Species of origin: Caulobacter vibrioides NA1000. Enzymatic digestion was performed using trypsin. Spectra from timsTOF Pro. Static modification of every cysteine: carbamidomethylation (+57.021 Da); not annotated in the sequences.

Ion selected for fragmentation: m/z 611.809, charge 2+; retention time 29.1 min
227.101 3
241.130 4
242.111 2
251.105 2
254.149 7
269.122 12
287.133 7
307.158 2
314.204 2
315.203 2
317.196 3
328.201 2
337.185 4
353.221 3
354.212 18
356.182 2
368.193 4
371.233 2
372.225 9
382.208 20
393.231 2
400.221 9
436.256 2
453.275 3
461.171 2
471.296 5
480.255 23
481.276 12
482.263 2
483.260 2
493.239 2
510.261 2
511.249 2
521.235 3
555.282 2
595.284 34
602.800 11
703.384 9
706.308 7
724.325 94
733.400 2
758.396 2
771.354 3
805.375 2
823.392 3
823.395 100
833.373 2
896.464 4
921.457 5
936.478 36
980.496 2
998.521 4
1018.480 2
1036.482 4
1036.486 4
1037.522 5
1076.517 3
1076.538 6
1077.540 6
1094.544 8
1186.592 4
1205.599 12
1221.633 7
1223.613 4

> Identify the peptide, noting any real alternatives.
  GAGTLVEDYAAR | high

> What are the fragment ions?
  823.395 y7
  724.325 y6
  936.478 y8
  595.284 y5
  480.255 y4
  382.208 b5-H2O
  269.122 b4-H2O
  481.276 b6-H2O
  602.800 prec-H2O++
  372.225 a5
  400.221 b5
  1094.544 y10
  287.133 b4
  706.308 y6-H2O
  1077.540 y10-H2O M+1
  1076.538 y10-H2O
  1037.522 y9
  317.196 y3
  314.204 internal TLV
  805.375 y7-H2O
  510.261 y9-H2O++

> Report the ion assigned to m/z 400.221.
m/z 400.221: b5, the first 5 residues (GAGTL), charge 1+.

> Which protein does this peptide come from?
Uroporphyrinogen decarboxylase (hemE, B8GW41), residues 251 to 262.

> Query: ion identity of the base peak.
The m/z 823.395 peak is y7, meaning the last 7 residues (VEDYAAR), charge 1+.

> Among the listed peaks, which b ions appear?
b4 and b5.